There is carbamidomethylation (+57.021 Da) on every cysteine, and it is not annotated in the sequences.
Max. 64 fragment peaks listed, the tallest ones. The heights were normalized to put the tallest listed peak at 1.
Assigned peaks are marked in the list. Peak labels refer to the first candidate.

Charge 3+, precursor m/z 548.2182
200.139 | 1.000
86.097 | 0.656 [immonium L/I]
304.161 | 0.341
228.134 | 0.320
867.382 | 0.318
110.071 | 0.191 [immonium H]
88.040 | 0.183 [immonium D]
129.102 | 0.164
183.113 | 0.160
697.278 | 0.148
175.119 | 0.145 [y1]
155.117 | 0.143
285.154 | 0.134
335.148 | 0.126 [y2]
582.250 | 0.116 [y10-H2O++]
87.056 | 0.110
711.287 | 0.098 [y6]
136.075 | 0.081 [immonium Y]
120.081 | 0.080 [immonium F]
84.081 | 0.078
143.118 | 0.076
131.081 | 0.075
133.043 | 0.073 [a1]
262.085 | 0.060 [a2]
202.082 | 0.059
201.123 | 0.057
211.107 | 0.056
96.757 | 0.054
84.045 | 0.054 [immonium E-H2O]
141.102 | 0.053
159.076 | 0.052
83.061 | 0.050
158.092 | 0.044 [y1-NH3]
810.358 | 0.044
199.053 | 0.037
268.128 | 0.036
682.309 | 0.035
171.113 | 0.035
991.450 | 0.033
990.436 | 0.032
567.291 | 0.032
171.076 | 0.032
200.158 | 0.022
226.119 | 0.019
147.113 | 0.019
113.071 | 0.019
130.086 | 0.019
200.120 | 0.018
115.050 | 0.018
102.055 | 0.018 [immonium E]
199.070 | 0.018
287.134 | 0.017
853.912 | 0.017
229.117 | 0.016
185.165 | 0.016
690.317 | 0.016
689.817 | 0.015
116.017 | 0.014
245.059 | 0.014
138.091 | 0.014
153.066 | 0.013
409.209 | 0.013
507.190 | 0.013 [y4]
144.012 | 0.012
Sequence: CEGDGYHIGFGDCR, fairly high, 90%
Mods: only the fixed ones
Chemical formula: C67H95N21O24S2
Precursor error: +1.7 ppm
Source protein: Fumarylacetoacetase (TRIADDRAFT_49733, B3RHY9)
Neutral mass: 1641.633 Da
Order not shown by the fragments: C1-I8, G9-F10, G11-D12
Apparently also in the isolation window: NLGIDYDER (2+, m/z 547.76): b2 228.134, b3 285.154, y2 304.161, y5 697.278, y6 810.358, y7 867.382

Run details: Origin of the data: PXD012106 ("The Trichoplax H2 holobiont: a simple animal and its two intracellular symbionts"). Organism of origin: Trichoplax sp. H2. Recorded for this sample: material: whole animals. Digestion: trypsin. Recorded with HCD fragmentation (instrument: Q Exactive).